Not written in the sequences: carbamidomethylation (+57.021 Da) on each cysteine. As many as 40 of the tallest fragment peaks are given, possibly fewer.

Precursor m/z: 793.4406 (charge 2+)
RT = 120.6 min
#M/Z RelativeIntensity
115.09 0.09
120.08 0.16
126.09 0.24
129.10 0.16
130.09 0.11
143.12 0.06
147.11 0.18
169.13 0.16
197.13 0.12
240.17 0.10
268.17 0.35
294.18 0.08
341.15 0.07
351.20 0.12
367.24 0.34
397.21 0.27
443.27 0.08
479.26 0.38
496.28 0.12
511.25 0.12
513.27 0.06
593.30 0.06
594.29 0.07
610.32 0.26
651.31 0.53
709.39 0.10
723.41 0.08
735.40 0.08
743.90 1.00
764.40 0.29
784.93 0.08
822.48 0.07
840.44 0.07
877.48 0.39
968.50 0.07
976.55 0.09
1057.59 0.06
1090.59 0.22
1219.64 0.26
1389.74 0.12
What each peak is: 120.08 immonium F, 126.09 immonium K(ac)-NH3, 129.10 y1-H2O, 130.09 y1-NH3, 143.12 immonium K(ac), 147.11 y1, 169.13 a2, 197.13 b2, 240.17 internal PK(+42.01)-CO, 268.17 internal PK(+42.01), 294.18 y2, 351.20 y3, 367.24 b3, 397.21 internal PK(+42.01)E, 479.26 y5, 496.28 b4, 511.25 internal PK(+42.01)EN, 513.27 internal K(+42.01)ENV, 593.30 b5-NH3, 594.29 y6, 610.32 b5, 651.31 y7, 709.39 b6, 723.41 internal PK(+42.01)ENVL, 743.90 y14²⁺, 764.40 y8, 784.93 parent-NH3²⁺, 822.48 b7, 877.48 y9, 976.55 y10, 1090.59 y11, 1219.64 y12, 1389.74 y13
Best candidate: VPK(+42.01)ENVLIGDGAGFK
Certainty: 80%
Alternative assignments: (+42.01)-VPKENVLIGDGAGFK (prob. 20%)
Positional isomers that this scan does not fully resolve.
Protein: Medium-chain specific acyl-CoA dehydrogenase, mitochondrial (ACADM, P11310); Precursor neutral mass: 1584.867 Da

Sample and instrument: Biological source: Homo sapiens. The sample: method: Q Exactive, LC-MS/MS. Peptides were produced with trypsin as the protease. Fragmentation mode: HCD.